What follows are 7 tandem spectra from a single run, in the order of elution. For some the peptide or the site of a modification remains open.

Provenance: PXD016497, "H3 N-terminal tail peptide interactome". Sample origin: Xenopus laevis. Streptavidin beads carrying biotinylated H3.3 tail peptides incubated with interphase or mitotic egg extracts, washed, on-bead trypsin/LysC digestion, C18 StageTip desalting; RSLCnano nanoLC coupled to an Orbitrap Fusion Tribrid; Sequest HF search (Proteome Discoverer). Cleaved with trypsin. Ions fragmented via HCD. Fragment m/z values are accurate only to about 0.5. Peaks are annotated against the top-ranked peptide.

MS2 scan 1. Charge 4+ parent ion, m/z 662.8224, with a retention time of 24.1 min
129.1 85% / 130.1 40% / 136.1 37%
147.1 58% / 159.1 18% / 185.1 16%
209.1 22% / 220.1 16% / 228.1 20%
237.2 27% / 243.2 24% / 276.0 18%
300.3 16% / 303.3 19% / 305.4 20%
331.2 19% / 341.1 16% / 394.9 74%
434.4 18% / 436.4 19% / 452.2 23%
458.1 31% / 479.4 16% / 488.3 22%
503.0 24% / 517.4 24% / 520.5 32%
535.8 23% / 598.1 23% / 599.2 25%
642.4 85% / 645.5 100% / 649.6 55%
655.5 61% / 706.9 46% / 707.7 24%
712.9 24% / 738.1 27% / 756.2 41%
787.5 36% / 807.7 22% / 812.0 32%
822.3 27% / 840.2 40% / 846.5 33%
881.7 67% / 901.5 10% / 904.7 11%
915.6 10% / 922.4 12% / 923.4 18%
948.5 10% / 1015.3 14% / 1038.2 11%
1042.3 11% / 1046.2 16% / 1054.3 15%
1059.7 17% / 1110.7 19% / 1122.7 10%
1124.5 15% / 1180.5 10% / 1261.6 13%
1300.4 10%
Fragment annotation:
- y7, 645.5
- y1-18, 129.1
- b20^2+, 881.7
- y1, 147.1
- b10, 846.5
- y5, 517.4
- b4, 331.2
- y20^2+, 901.5
Suggested sequence: GSEGTAGNDGARGLPGPLGPPGSAGPSGEK with an M+1 precursor
Probability correct: 0.85
Could also be: GSEGTAGN[Deamidated]DGARGLPGPLGPPGSAGPSGEK - 0.05
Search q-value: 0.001 | Precursor neutral mass: 2647.260 Da (M+1 peak) | Residues whose order the peaks leave open: G1-G4, T5-G10, A11-P20, P21-S23, A24-G25, P26-E29

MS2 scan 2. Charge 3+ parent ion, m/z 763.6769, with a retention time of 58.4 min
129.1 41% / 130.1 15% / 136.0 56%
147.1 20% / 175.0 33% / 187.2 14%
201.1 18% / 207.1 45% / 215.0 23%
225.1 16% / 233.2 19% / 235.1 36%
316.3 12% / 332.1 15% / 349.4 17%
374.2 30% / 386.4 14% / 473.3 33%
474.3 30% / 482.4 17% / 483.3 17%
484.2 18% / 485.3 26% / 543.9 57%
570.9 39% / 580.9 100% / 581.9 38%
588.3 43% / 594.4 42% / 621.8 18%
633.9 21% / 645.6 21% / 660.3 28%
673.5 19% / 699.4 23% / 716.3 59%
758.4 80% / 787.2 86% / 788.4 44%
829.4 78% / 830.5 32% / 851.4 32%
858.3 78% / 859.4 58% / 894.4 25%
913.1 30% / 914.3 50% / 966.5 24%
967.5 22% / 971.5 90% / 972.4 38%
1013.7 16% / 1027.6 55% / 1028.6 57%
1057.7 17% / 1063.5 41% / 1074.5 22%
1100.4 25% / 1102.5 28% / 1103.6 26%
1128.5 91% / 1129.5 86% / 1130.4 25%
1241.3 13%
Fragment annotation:
- y9, 971.5
- b15^2+ or y7, 787.2
- y8, 858.3
- y6, 716.3
- imm. Y, 136.0
- y5, 588.3
- b11^2+, 594.4
- y9 iso1, 972.4
- y4, 473.3
- y1, 175.0
- b16^2+, 851.4
- y3, 374.2
- y10, 1102.5
- y20-18^2+, 1100.4
- y6-17, 699.4
- b20^2+, 1057.7
Suggested sequence: ADRDESSPYAAMLAAQDVAQR with an aluminium ion in place of three protons (+23.958 Da) (unlocalised)
Probability correct: 0.90
Precursor neutral mass: 2288.009 Da

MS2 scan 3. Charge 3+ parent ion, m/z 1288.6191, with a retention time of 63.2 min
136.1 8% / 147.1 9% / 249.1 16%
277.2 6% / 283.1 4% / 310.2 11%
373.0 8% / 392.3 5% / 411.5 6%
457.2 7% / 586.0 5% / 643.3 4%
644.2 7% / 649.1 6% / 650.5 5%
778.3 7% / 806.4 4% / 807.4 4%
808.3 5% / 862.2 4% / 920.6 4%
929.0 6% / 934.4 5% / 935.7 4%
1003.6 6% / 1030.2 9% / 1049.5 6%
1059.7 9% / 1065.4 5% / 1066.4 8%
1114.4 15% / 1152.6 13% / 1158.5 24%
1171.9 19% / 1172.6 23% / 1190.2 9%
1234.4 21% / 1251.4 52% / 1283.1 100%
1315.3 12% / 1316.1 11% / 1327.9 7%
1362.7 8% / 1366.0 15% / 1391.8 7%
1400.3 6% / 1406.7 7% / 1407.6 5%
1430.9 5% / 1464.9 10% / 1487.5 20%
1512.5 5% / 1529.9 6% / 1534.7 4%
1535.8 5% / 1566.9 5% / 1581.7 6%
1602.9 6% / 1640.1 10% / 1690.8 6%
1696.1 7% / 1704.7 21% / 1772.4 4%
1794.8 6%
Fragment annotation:
- parent-17^3+, 1283.1
- y20^2+, 1251.4
- b10, 1234.4
- b19^2+, 1171.9
- a2, 249.1
- b18^2+, 1114.4
- y22^2+, 1366.0
- y21^2+, 1315.3
- y2, 310.2
- b24^2+, 1464.9
- y1, 147.1
- b11, 1362.7
- imm. Y, 136.1
- y26-18^3+, 1066.4
- b6, 778.3
- y11, 1406.7
- y3, 457.2
- b5, 649.1
- b23^2+, 1400.3
- b2, 277.2
- b17^2+, 1065.4
- b3, 392.3
- y11 iso1, 1407.6
- y6, 806.4
- y5, 643.3
Suggested sequence: YIDQEELNKTKPIWTRNPDDITQEEYGEFYK with an M+1 precursor
Probability correct: 0.60
Could also be: YIDQEELNKTKPIWTRN[Deamidated]PDDITQEEYGEFYK - 0.10; YIDQEELNKTKPIWTRNPDDITQ[Deamidated]EEYGEFYK - 0.10
Precursor neutral mass: 3862.835 Da (M+1 peak)

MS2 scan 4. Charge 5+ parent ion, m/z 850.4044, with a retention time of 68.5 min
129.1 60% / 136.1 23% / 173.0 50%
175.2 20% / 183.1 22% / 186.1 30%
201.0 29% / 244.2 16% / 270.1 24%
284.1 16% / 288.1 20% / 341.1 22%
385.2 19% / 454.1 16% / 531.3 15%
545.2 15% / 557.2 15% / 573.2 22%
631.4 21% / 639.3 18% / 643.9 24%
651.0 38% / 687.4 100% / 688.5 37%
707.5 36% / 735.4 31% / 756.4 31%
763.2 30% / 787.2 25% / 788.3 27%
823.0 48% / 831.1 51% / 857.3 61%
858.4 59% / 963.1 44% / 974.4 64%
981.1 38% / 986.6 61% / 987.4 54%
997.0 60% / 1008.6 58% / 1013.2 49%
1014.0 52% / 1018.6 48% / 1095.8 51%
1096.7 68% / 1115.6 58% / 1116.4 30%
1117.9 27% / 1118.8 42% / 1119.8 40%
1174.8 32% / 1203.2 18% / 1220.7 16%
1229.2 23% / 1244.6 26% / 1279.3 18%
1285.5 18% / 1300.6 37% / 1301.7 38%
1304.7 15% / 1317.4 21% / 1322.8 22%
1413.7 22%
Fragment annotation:
- y6, 687.4
- y26^3+, 974.4
- y9, 986.6
- y8, 857.3
- y10, 1115.6
- y29^3+, 1095.8
- y22^3+, 831.1
- a2, 173.0
- b9, 963.1
- y12^2+, 651.0
- y12 iso1, 1301.7
- y12, 1300.6
- y6 iso1, 688.5
- y13^2+, 707.5
- y10 iso1, 1116.4
- b2, 201.0
- b22-18^2+, 1244.6
- b14^2+, 787.2
- b3-18 or y2-18, 270.1
- b11, 1229.2
- imm. Y, 136.1
- b2-18, 183.1
- y13, 1413.7
- y2 or b3, 288.1
- y1, 175.2
- y3-17, 385.2
- y4, 531.3
Suggested sequence: ISSMNSAHC[Dioxidation]EHVEDEGESRYVLTDIIGKEEGIGVENLR
Probability correct: 0.25
Could also be: ISSM[Dioxidation]NSAHCEHVEDEGESRYVLTDIIGKEEGIGVENLR - 0.10
Precursor neutral mass: 4246.986 Da

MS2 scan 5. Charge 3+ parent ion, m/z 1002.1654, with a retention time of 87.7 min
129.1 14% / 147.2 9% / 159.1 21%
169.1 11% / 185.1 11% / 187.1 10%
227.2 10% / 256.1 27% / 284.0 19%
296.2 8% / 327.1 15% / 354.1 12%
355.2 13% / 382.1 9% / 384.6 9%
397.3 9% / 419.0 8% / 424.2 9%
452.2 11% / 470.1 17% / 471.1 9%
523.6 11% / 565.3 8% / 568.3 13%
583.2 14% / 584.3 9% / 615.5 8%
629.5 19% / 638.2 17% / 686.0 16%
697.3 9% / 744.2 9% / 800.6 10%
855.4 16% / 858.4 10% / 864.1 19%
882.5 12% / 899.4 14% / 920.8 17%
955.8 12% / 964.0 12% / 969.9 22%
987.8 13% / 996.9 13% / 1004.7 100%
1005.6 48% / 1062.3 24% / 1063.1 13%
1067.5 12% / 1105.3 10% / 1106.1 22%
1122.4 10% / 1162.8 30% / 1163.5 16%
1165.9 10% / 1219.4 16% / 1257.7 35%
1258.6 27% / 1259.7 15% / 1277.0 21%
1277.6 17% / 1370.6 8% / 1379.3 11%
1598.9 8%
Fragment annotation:
- y18^2+, 1004.7
- y11, 1257.7
- y21^2+, 1162.8
- b3-98, 256.1
- y19^2+, 1062.3
- y20^2+, 1106.1
- parent-98^3+, 969.9
- y23^2+, 1277.0
- a2, 159.1
- y11^2+, 629.5
- y15^2+, 864.1
- b5-98, 470.1
- y16^2+ or b25^3+, 920.8
- y22^2+, 1219.4
- y12^2+, 686.0
- y1-18, 129.1
- b9-98, 899.4
- b6-98 or b11^2+, 583.2
- b4-98, 355.2
- b5, 568.3
- b11-98 or b21-98^2+, 1067.5
- b8, 882.5
- b3, 354.1
- b2-18, 169.1
- y9^2+, 523.6
- b2, 187.1
- b7-98, 697.3
- y1, 147.2
- y14, 1598.9
- y12, 1370.6
Suggested sequence: SVS[Phospho]VDLNSDPALQIDIPDALSERDKVK
Probability correct: 0.80
Could also be: S[Phospho]VSVDLNSDPALQIDIPDALSERDKVK - 0.15
Precursor neutral mass: 3003.474 Da

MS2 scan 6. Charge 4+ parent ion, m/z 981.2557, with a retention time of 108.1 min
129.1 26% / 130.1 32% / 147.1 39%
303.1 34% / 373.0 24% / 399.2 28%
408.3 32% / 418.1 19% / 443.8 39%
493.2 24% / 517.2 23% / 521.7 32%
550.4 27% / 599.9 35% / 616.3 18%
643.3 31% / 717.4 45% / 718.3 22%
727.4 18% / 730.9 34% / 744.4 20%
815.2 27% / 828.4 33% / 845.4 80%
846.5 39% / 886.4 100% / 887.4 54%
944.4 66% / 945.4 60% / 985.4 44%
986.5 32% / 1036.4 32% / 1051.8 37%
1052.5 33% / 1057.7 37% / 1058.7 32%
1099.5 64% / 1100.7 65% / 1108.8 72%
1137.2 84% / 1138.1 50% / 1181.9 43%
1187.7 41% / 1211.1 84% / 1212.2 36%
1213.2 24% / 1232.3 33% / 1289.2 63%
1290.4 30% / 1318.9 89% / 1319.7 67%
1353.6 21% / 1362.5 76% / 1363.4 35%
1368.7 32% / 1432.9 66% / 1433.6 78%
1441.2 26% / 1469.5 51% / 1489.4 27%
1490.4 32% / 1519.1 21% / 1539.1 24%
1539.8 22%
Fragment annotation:
- b10, 886.4
- b27^2+, 1318.9
- b25^2+, 1211.1
- b24^2+, 1137.2
- y8, 845.4
- y25^2+, 1362.5
- b23^2+, 1108.8
- b29^2+, 1432.9
- y9, 944.4
- b13, 1099.5
- b10 iso1, 887.4
- y7, 717.4
- b11, 985.4
- y22^2+, 1181.9
- y1, 147.1
- b10^2+, 443.8
- y8 iso1, 846.5
- y10, 1057.7
- b22^2+, 1051.8
- b14^2+, 599.9
- y3, 303.1
- b16^2+, 730.9
- b12^2+, 521.7
- b11 iso1, 986.5
- b9^2+, 408.3
- b7, 643.3
- b9-18^2+, 399.2
- b9, 815.2
- b30^2+, 1489.4
- b13^2+, 550.4
- a1 or y1-18, 129.1
- b8^2+, 373.0
- b11^2+, 493.2
- b31^2+, 1539.1
- y5, 517.2
- y7 iso1, 718.3
- y25-17^2+ or y25-18^2+, 1353.6
- b8, 744.4
- y4, 418.1
- y6, 616.3
Suggested sequence: RGTGGVDTAAVGGVFDVSNADRLGFSEVELVQTVVDGVK with an M+1 precursor
Probability correct: 0.75
Could also be: RGTGGVDTAAVGGVFDVSN[Deamidated]ADRLGFSEVELVQTVVDGVK - 0.10
Precursor neutral mass: 3920.994 Da (M+1 peak)

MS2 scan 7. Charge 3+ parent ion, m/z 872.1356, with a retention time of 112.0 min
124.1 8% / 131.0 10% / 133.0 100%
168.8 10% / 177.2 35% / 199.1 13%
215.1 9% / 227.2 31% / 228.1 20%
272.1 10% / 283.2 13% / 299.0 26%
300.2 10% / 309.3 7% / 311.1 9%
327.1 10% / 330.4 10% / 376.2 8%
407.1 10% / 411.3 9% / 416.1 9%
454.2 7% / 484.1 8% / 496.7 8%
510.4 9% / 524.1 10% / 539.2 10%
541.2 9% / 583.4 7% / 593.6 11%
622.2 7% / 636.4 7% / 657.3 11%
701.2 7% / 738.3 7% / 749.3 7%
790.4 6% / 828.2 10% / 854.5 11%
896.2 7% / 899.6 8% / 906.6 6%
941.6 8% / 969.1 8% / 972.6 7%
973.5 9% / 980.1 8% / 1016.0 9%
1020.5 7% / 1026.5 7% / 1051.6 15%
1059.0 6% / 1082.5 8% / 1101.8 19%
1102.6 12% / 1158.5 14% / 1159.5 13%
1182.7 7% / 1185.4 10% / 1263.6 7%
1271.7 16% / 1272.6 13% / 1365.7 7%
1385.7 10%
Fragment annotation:
- b3, 299.0
- y21^2+, 1101.8
- y11, 1271.7
- y10, 1158.5
- y11 iso1, 1272.6
- y10 iso1, 1159.5
- b9-17, 854.5
- y2, 272.1
- y19^2+, 1016.0
- y18^2+, 980.1
- y11^2+, 636.4
- y20^3+, 701.2
- y8, 972.6
- y13^2+, 749.3
Suggested sequence: INALTAASEAACLILSVDETIKNPR with an M+1 precursor
Probability correct: 0.80
Could also be: INALTAASEAACLILSVDETIKN[Deamidated]PR - 0.10
Precursor neutral mass: 2613.385 Da (M+1 peak)